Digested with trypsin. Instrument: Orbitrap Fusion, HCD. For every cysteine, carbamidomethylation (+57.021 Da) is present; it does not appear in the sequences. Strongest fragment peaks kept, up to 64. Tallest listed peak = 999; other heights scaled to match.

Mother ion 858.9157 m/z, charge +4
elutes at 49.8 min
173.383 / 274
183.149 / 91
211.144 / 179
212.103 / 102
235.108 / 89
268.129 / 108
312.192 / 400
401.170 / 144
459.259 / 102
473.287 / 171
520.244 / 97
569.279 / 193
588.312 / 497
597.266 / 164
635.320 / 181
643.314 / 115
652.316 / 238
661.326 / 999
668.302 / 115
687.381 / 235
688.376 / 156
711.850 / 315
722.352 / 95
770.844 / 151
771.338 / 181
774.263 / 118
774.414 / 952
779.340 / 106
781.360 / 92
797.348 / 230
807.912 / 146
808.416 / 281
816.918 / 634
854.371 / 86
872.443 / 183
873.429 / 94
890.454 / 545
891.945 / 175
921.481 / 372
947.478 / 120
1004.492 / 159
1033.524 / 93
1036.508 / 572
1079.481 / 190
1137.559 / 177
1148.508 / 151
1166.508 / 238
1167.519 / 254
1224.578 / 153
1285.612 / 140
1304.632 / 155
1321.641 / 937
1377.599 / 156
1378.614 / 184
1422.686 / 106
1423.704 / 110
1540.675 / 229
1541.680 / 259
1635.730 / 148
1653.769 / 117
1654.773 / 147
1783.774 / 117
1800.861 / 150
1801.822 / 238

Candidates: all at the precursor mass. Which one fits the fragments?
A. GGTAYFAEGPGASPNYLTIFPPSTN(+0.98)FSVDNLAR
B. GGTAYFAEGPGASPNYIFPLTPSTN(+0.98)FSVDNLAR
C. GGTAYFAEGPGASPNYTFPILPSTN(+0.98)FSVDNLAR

The peptide is GGTAYFAEGPGASPNYIFPLTPSTN(+0.98)FSVDNLAR (B). Ion types: b and y; matched: 21 for A, 24 for B and 19 for C.

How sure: near certain
Peak labels: 661.326 y12^2, 774.414 y7, 1321.641 y12, 816.918 y15^2, 1036.508 y9, 890.454 y16^2, 588.312 y5, 312.192 int PLT, 921.481 y8, 711.850 y13^2, 808.416 y15-H2O^2+i, 1541.680 b16+i, 1167.519 b13+i, 1166.508 b13, 652.316 y12-H2O^2, 687.381 y6, 797.348 b8, 1540.675 b16, 569.279 y10^2, 1079.481 b12, 1378.614 b15+i, 635.320 int PNYIF, 211.144 int PL, 1137.559 y10, 473.287 y4, 597.266 b6, 1377.599 b15, 1224.578 y11, 1148.508 b13-H2O, 1635.730 b17-H2O, 1654.773 b17+i, 807.912 y15-H2O^2, 401.170 int PSTN(+0.98), 1653.769 b17, 668.302 b7, 779.340 b8-H2O, 1422.686 y13, 212.103 int PN, 459.259 int FPLT, 183.149 int PL-CO, 235.108 int AY, 854.371 b9